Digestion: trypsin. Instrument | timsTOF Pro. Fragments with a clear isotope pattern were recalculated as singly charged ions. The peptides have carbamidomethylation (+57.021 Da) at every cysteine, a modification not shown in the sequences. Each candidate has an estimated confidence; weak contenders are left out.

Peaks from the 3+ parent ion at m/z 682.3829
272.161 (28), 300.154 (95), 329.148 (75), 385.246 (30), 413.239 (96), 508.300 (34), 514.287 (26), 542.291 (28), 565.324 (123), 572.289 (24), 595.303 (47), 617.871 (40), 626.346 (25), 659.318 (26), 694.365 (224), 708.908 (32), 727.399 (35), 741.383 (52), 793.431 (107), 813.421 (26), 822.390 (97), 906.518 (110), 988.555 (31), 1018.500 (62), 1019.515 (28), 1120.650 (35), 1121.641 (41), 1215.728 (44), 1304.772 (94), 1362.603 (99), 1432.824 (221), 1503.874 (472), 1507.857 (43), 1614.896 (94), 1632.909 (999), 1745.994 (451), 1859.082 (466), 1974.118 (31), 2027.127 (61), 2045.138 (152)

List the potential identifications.
ADLLEAQALK[+86.0368]LVEGPHVR [fairly confident]

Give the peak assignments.
y4	508.300
y5	565.324
y6	694.365
y7	793.431
y8	906.518
y9	1120.650
y11	1304.772
y12	1432.824
y13	1503.874
y14	1632.909
y15	1745.994
y16	1859.082
y17	1974.118
b3	300.154
b4	413.239
b5	542.291
b7	741.383
y10-H2O	1215.728
y14-H2O	1614.896
b6-H2O	595.303
b10-H2O	1121.641
a3	272.161
a4	385.246
a5	514.287
precursor	2045.138
int. EAQ	329.148